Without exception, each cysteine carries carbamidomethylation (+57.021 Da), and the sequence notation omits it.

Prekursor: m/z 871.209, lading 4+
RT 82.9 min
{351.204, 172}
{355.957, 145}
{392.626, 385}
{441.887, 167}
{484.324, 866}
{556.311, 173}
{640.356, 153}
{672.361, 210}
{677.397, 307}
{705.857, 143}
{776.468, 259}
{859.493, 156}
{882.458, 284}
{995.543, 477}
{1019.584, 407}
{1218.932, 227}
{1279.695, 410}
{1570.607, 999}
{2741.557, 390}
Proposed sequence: AGIPPGVLNVVTAAVDDNGAEEIGNILCTHPIVR (confidence 60%); else other (confidence 40%)
Neutral mass: 3480.807 Da
Fragment annotation: 484.324: y4 | 882.458: y7 | 995.543: y8 | 1279.695: y11 | 640.356: y11^2 | 351.204: int. PPGV

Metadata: Derived from Schistosoma mansoni. Digestion protease: trypsin.